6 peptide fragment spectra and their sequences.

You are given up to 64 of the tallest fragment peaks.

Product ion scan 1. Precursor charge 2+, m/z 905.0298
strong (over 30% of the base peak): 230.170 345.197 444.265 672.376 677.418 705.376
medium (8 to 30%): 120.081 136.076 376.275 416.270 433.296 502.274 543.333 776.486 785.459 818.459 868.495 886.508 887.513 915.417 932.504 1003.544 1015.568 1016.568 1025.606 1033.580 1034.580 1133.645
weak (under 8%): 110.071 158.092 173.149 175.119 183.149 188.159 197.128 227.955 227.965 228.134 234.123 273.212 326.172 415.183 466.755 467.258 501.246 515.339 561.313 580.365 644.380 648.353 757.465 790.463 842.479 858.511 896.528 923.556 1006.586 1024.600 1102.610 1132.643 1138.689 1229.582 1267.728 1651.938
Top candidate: [TMT6plex]-DVVELTFVPFGK[TMT6plex]
Estimated confidence: 99%
Fragment assignments:
mz,ion
120.081,imm F
197.128,int VP
230.170,tag ion
345.197,b1+
376.275,y1+
416.270,a2+
433.296,y2+
444.265,b2+
515.339,a3+
543.333,b3+
580.365,y3+
644.380,a4+
672.376,b4+
677.418,y4+
757.465,a5+
776.486,y5+
785.459,b5+
858.511,a6+
868.495,b6-H2O+
886.508,b6+
887.513,b6+ isotope
923.556,y6+
1006.586,y7-H2O+
1015.568,b7-H2O+
1016.568,b7-H2O+ isotope
1024.600,y7+
1033.580,b7+
1034.580,b7+ isotope
1132.643,b8+

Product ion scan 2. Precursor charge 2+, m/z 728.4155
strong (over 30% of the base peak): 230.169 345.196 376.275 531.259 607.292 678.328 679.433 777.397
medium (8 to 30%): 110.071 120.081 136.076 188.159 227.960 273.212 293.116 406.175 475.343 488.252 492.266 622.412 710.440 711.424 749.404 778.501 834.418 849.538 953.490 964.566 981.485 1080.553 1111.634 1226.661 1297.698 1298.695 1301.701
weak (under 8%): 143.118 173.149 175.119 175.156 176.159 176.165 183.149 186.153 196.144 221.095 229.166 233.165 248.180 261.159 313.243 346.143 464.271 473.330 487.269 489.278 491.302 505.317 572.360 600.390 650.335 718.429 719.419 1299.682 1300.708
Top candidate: [TMT6plex]-DFDAVGFVK[TMT6plex]
Estimated confidence: 99%
Fragment assignments:
mz,ion
120.081,imm F
230.169,tag ion
345.196,b1+
376.275,y1+
464.271,a2+
475.343,y2+
492.266,b2+
607.292,b3+
622.412,y3+
650.335,a4+
678.328,b4+
679.433,y4+
749.404,a5+
777.397,b5+
778.501,y5+
834.418,b6+
849.538,y6+
953.490,a7+
964.566,y7+
981.485,b7+
1080.553,b8+
1111.634,y8+

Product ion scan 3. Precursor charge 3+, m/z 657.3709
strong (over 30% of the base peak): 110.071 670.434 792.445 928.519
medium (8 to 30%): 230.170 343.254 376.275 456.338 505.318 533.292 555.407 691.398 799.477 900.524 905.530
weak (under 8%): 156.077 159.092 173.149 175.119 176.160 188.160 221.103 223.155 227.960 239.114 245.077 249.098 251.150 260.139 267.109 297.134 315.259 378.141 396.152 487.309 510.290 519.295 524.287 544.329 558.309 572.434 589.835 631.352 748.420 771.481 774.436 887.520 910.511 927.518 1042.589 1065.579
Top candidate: [TMT6plex]-ILVDEEHLTWEK[TMT6plex]
Estimated confidence: 99%
Fragment assignments:
mz,ion
110.071,imm H
159.092,imm W
223.155,int HL-CO
230.170,tag ion
239.114,int EH-CO
245.077,int DE
249.098,int EH-H2O
251.150,int HL
267.109,int EH
315.259,a1+
343.254,b1+
376.275,y1+
378.141,int EEH-H2O
396.152,int EEH
456.338,b2+
487.309,y2-H2O+
505.318,y2+
524.287,b7-H2O++
533.292,b7++
555.407,b3+
589.835,b8++
631.352,b9-H2O++
670.434,b4+
691.398,y3+
771.481,a5+
774.436,y4-H2O+
792.445,y4+
799.477,b5+
887.520,y5-H2O+
900.524,a6+
905.530,y5+
910.511,b6-H2O+
928.519,b6+
1042.589,y6+
1065.579,b7+

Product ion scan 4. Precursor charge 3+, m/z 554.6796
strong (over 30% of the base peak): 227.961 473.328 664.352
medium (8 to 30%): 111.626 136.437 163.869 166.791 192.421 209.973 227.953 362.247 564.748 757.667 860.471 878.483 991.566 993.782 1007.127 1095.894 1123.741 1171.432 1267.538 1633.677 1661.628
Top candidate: [TMT6plex]-ATFDITLVVPK[TMT6plex]
Estimated confidence: 90%
Fragment assignments:
mz,ion
473.328,y2+
664.352,b4+
860.471,b6-H2O+
878.483,b6+
991.566,b7+

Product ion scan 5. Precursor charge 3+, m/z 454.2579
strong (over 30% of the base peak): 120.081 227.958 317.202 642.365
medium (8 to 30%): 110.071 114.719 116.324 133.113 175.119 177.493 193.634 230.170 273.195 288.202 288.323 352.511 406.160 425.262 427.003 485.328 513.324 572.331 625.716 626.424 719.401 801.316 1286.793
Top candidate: [TMT6plex]-SPVEFFHLR
Estimated confidence: 99%
Fragment assignments:
mz,ion
110.071,imm H
120.081,imm F
175.119,y1+
230.170,tag ion
288.202,y2+
317.202,b1+
425.262,y3+
485.328,a3+
513.324,b3+
572.331,y4+
642.365,b4+
719.401,y5+

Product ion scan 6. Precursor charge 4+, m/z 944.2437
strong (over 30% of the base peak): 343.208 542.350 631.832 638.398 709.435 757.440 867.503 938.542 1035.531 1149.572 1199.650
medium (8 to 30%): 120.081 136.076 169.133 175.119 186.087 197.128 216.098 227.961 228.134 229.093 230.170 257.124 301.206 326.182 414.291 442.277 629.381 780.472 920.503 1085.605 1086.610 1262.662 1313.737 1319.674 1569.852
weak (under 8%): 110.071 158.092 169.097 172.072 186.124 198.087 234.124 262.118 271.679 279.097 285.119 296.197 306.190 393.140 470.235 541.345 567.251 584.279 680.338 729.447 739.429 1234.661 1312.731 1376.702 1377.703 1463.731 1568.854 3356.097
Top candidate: [TMT6plex]-AIQSQYDNLGGSSQSINGGVANAINFASAAPVVPAR
Estimated confidence: 99%
Fragment assignments:
mz,ion
120.081,imm F
136.076,imm Y
158.092,y1-NH3+
169.097,int AP
169.133,int PV-CO
172.072,int NG
175.119,y1+
186.087,int AN
197.128,int PV
198.087,int QS-H2O
216.098,int QS
228.134,int NL
229.093,int NGG
230.170,tag ion
234.124,int NF-CO
257.124,int ANA
262.118,int NF
279.097,int YD
296.197,int PVV
301.206,b1+
326.182,y3-NH3+
343.208,y3+
393.140,int YDN
414.291,b2+
442.277,y4+
541.345,y5+
542.350,b3+
629.381,b4+
638.398,y6+
709.435,y7+
729.447,a5+
739.429,b5-H2O+
757.440,b5+
780.472,y8+
867.503,y9+
920.503,b6+
938.542,y10+
1035.531,b7+
1085.605,y11+
1086.610,y11+ isotope
1149.572,b8+
1199.650,y12+
1234.661,a9+
1262.662,b9+
1312.731,y13+
1313.737,y13+ isotope
1319.674,b10+
1376.702,b11+
1377.703,b11+ isotope
1463.731,b12+
1568.854,y16+
1569.852,y16+ isotope

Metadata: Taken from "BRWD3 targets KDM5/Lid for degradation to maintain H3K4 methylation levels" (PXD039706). This sample is of Drosophila melanogaster origin. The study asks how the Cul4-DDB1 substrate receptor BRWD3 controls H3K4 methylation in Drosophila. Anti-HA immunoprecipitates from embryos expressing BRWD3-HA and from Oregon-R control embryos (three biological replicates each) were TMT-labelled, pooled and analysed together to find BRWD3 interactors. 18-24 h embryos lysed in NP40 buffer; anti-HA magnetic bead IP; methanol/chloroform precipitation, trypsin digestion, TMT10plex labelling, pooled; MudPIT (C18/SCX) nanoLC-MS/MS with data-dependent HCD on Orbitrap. Conditions of this sample: material: embryos; time: 18-24 h after egg laying; extract: anti-HA immunoprecipitation; mixed conditions: BRWD3-HA IP and Oregon-R control IP, 3 replicates each. Protein digestion was performed with trypsin. Instrument = Orbitrap Fusion; fragmentation = HCD.